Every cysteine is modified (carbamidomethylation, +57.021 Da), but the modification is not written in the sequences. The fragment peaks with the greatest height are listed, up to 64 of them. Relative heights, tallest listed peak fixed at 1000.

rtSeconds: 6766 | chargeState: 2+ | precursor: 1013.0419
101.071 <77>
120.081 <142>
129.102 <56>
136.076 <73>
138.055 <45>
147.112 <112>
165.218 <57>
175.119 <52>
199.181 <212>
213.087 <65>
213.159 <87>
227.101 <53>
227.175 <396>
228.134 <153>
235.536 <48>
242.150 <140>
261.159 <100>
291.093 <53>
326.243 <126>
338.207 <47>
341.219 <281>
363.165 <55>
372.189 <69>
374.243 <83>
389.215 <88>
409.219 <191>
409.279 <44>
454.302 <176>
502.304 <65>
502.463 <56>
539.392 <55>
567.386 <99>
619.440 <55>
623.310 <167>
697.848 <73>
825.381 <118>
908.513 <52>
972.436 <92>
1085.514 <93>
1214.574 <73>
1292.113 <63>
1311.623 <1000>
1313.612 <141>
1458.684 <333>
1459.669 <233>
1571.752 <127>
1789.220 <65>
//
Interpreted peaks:
- 175.12: y1
- 409.22: y3
- 623.31: y5
- 825.38: y7
- 972.44: y8
- 1085.51: y9
- 1214.57: y10
- 1311.62: y11
- 1458.68: y12
- 1571.75: y13
- 227.18: b2
- 326.24: b3
- 454.30: b4
- 567.39: b5
- 199.18: a2
- 539.39: a5
- 213.16: internal LV
- 227.10: internal PE
- 228.13: internal VQ
- 242.15: internal QL
- 261.16: internal LF
- 341.22: internal LVQ
- 389.22: internal QLF
- 101.07: imm Q
- 120.08: imm F
Putative peptide: LLVQLFPELFSDVDFSR
Match probability: 99%
Alternative assignments: none in contention
PTMs: none
Chemical formula: C96H145N21O27
Calculated mass: 2024.0619 Da
Cleavages seen: 12 of 16
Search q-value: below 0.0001
Observed mass: 2024.069 Da
Order taken from the database: S11-D12, V13-D14, F15-S16

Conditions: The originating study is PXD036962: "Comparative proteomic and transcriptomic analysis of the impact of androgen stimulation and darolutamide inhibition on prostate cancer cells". The analysed material came from Homo sapiens. Sample details: strain: VCaP; material: prostate cancer cell line. Protease for the digest: trypsin. Spectra were recorded on Q Exactive Plus using HCD fragmentation.